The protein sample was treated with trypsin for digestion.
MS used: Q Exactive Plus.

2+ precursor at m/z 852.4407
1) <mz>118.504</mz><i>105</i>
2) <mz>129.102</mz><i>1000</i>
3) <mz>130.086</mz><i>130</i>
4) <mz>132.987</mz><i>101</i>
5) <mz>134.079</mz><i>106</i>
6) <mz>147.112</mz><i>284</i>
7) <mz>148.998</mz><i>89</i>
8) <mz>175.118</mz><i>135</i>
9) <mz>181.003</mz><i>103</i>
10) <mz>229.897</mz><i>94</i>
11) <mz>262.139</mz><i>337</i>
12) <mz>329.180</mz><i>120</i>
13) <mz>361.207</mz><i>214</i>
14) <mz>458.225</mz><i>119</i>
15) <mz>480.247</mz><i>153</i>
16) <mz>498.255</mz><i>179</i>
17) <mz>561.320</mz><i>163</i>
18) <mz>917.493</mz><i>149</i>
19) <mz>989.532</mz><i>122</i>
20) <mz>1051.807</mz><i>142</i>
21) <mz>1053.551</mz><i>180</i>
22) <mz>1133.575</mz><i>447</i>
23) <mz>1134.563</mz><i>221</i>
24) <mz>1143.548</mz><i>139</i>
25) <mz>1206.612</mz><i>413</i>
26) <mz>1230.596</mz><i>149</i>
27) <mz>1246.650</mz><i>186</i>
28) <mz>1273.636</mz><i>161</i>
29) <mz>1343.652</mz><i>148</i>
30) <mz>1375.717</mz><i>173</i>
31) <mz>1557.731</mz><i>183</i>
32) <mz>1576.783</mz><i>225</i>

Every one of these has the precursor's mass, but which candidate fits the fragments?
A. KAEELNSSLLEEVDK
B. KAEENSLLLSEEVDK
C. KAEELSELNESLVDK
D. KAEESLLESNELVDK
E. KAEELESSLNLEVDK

The answer is C, KAEELSELNESLVDK. Matched b and y ions by option: 9 for A, 8 for B, 13 for C, 9 for D and 10 for E.

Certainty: firm, 99%
Fragment annotation: {"147.11": "y1+", "262.14": "y2+", "361.21": "y3+", "561.32": "y5+", "917.49": "y8+", "1133.58": "y10+", "1246.65": "y11+", "1375.72": "y12+", "329.18": "b3+", "458.23": "b4+", "1143.55": "b10+", "1230.60": "b11+", "1343.65": "b12+", "129.10": "y1-H2O+", "130.09": "y1-NH3+"}